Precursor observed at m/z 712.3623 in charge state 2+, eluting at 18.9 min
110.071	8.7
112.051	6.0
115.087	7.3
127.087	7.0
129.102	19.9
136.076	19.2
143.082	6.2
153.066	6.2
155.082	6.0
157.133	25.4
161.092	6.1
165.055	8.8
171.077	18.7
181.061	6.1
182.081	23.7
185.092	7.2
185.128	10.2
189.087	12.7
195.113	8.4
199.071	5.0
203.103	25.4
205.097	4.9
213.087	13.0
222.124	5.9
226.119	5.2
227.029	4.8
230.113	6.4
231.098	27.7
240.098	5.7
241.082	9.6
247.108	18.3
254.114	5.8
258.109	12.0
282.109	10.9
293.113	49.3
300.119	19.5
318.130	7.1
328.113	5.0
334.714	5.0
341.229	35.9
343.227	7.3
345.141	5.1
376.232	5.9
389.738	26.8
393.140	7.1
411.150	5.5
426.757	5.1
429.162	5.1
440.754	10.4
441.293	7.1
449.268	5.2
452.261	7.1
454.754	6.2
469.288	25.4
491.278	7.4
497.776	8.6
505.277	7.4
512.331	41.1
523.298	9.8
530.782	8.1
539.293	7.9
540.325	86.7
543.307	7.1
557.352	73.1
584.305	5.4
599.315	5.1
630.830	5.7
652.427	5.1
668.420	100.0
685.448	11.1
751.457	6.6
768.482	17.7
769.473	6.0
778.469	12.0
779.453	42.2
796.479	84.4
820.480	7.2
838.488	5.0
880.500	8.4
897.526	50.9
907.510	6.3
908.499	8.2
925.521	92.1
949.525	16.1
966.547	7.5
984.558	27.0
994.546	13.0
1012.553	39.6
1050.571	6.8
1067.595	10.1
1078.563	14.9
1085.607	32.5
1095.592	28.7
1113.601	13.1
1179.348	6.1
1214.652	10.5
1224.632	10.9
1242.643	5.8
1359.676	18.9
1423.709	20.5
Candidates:
* ALRQAKQESTEY: secure, 99%
Elemental formula: C60H98N18O22
Calculated mass: 1422.7103 Da
Explained intensity: 71%
Neutral mass: 1422.710 Da
Order taken from the database: A1-L2
Fragment matches:
136.076,imm. Y
157.133,a2
161.092,internal ST-CO
171.077,internal ST-H2O
182.081,y1
185.128,b2
189.087,internal ST
203.103,internal TE-CO
213.087,internal TE-H2O
230.113,internal QE-CO
231.098,internal TE
240.098,internal QE-H2O
258.109,internal QE
293.113,y2-H2O
300.119,internal EST-H2O
318.130,internal EST
334.714,b6^2+
341.229,b3
345.141,internal QES
389.738,b7-H2O^2+
441.293,a4
452.261,b4-NH3
454.754,b8-NH3^2+
469.288,b4
497.776,b9-H2O^2+
512.331,a5
523.298,b5-NH3
540.325,b5
668.420,b6
768.482,a7
778.469,b7-H2O
779.453,b7-NH3
796.479,b7
897.526,a8
907.510,b8-H2O
908.499,b8-NH3
925.521,b8
984.558,a9
994.546,b9-H2O
1012.553,b9
1085.607,a10
1095.592,b10-H2O
1113.601,b10
1214.652,a11
1224.632,b11-H2O
1242.643,b11
1423.709,p

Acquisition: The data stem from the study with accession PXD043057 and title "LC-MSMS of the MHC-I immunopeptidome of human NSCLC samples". The analysed material came from Homo sapiens. The sample: material: lung tumor tissue; clinical group: non-small cell lung carcinoma; extract: MHC class I immunoprecipitation (W6/32), eluted peptides. The peptides went into the measurement without being digested by a protease. Data acquired on orbitrap.